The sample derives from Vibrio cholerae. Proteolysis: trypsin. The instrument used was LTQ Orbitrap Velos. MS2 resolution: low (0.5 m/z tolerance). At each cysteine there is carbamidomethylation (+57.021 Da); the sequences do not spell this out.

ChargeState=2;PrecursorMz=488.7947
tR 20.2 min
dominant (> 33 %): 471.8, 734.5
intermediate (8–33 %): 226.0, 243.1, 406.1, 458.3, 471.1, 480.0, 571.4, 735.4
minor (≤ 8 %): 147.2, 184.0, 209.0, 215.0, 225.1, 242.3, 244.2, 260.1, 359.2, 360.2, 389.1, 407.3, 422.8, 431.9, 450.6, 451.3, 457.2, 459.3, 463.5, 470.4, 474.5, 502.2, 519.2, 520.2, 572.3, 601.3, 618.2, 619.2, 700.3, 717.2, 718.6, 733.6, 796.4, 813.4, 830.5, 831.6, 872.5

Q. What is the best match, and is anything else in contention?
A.
- NQYIVVLK: 0.99

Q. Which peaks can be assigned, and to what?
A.
226.0,b2-NH3
243.1,b2
260.1,y2
359.2,y3
360.2,y3 isotope
389.1,b3-NH3
406.1,b3
407.3,b3 isotope
431.9,y7++
458.3,y4
459.3,y4 isotope
480.0,precursor-H2O++
519.2,b4
520.2,b4 isotope
571.4,y5
572.3,y5 isotope
618.2,b5
619.2,b5 isotope
700.3,b6-NH3
717.2,b6
734.5,y6
735.4,y6 isotope
830.5,b7
831.6,b7 isotope

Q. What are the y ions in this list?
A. y2, y3, y4, y5, y6 and y7.

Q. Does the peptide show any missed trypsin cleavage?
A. Missed cleavages: none.